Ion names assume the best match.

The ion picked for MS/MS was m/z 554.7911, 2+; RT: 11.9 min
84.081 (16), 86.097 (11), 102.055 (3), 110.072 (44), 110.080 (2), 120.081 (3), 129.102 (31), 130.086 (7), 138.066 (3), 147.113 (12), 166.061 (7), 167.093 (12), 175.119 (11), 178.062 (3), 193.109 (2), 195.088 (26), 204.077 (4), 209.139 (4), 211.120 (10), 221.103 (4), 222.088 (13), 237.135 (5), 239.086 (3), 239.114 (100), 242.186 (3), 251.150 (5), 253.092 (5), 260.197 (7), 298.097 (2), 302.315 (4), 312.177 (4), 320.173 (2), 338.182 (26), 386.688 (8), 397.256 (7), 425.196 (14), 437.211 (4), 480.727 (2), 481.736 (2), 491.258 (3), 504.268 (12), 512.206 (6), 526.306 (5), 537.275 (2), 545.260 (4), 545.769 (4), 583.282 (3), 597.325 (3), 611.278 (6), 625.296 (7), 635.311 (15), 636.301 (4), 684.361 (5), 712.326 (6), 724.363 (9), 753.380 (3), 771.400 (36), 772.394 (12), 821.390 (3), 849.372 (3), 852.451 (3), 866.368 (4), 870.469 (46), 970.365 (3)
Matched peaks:
ion	m/z
y1+ +K	147.113
y2+ +L	260.197
y3+ +H	397.256
y6+ +SAE	684.361
y7+ +S	771.400
y8+ +V	870.469
y9++ +H	504.268
b2+ +TH	239.114
b3+ +V	338.182
b6+ +SSA	583.282
b7+ +E	712.326
b8++ +H	425.196
b9++ +L	481.736
y1-H2O+	129.102
y1-NH3+	130.086
y2-H2O+	242.186
y7-H2O+	753.380
y8-H2O+	852.451
b2-H2O+	221.103
b3-H2O+	320.173
a2+	211.120
int HV-CO	209.139
int HV	237.135
int HL	251.150
K-NH3 immonium	84.081
L/I immonium	86.097
E immonium	102.055
H immonium	110.072
Sequence: THVSSAEHLK
Est. probability: 99%
Next best: none found
Calculated monoisotopic mass: 1107.5673 Da; Precursor mass error: +0.3 ppm; Explained intensity: 67%; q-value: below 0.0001; Organism: Giardia duodenalis; Neutral mass: 1107.568 Da

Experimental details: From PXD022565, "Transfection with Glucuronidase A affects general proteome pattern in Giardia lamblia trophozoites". The sample was taken from Giardia duodenalis assemblage B. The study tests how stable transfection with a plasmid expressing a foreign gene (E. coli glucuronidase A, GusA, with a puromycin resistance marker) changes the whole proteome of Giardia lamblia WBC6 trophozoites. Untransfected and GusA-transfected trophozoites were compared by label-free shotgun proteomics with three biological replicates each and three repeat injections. Conditions of this sample: strain: WBC6; material: trophozoites; genotype: wild type (untransfected); medium: modified TYI-S-33. The proteins were cleaved with trypsin. MS/MS on Q Exactive HF, fragmentation by HCD.